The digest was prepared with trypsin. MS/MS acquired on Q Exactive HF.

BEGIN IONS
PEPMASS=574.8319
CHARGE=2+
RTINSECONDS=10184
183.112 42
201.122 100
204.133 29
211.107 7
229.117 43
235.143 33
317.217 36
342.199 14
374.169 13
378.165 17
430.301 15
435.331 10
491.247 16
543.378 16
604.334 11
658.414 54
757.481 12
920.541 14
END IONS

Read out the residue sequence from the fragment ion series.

The precursor at m/z 574.8319 with charge 2+ has a neutral mass of 1147.649 Da.

y series (read from the C-terminus; start 19.018, water plus a proton):
y2 204.133: +185.115 = a gap (could be G + K, in either order)
y3 317.217: +113.084 = L/I
y4 430.301: +113.084 = L/I
y5 543.378: +113.077 = L/I
y6 658.414: +115.036 = D
y7 757.481: +99.067 = V
y8 920.541: +163.060 = Y
Beyond the last y ion, up to the whole peptide (MH+): 228.12 = a gap (could be D + L/I, or E + V, in either order)

Reading from the N-terminal end, the b series starts at a proton (1.007):
b2 229.117: +228.110 = a gap (could be D + L/I, or E + V, or M + P, in either order)
b4 491.247: +262.130 = a gap (could be V + Y, in either order)

Sequence with mass gaps: [gap 228.110]YVDLLL[gap 185.115]. Read L as L or I.

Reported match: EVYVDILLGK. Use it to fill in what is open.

The gap of 228.110 is EV, calculated 228.111.
The gap of 185.115 is GK, calculated 185.116.
Total: 1147.649 Da calculated, 1147.649 Da from the precursor.

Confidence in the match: 99%
Ions assigned:
201.122 → a2
658.414 → y6
229.117 → b2
317.217 → y3
204.133 → y2
378.165 → int(YVD)
491.247 → b4
543.378 → y5
430.301 → y4
920.541 → y8
342.199 → int(DIL)
374.169 → b3-18
757.481 → y7
211.107 → b2-18